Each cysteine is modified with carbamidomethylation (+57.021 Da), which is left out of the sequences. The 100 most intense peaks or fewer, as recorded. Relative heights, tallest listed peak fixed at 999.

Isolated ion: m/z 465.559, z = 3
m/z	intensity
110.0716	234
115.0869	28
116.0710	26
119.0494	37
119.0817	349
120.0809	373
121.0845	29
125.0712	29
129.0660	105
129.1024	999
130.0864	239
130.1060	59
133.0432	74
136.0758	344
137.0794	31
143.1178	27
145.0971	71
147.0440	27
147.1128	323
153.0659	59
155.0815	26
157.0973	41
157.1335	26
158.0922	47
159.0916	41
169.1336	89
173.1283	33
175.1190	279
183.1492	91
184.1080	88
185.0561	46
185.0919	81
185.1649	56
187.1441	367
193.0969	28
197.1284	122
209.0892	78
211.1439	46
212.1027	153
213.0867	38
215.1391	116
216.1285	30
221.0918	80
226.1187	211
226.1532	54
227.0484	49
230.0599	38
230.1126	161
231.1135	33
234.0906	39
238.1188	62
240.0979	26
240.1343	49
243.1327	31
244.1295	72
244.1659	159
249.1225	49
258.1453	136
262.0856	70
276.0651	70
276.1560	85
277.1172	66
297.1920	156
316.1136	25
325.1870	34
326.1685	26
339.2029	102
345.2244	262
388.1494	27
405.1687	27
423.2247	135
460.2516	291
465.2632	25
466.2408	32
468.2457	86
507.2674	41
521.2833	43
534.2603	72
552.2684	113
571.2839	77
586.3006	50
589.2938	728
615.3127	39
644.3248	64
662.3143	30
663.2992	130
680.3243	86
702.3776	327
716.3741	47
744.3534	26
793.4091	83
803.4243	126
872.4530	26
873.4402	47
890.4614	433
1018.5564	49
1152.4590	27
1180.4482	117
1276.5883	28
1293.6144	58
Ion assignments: 120.0809 = imm F; 121.0845 = imm F iso1; 129.1024 = y1-H2O; 130.0864 = y1-NH3; 130.1060 = y1-H2O iso1; 133.0432 = imm C(cam); 147.1128 = y1; 234.0906 = a2; 258.1453 = y2-H2O; 262.0856 = b2; 276.1560 = y2; 339.2029 = PLQ internal; 423.2247 = y3; 468.2457 = PLQE internal; 534.2603 = y4-H2O; 552.2684 = y4; 615.3127 = PLQEF internal; 662.3143 = y5-H2O; 663.2992 = y5-NH3; 680.3243 = y5; 744.3534 = PLQEFE internal; 793.4091 = y6; 872.4530 = y7-H2O; 873.4402 = y7-NH3; 890.4614 = y7; 1018.5564 = y8; 1276.5883 = y10-NH3; 1293.6144 = y10
Proposed peptide: TCDKPLQEFEK, 99%
Calculated monoisotopic mass: 1393.6548 Da
Explained intensity: 36%
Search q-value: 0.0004
Order not fixed by the main ion series: none

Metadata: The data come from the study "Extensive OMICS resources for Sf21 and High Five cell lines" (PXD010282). The study's record names Spodoptera frugiperda and Trichoplusia ni. The sample: strain: Sf21; material: cells; extract: tryptic peptides, high pH reversed-phase prefractionated; method: MaxQuant Andromeda peak list, HCD FTMS. Protein cleavage by trypsin. These are deconvoluted peaks, so an ion of higher charge, the precursor included, can appear at its 1+ m/z.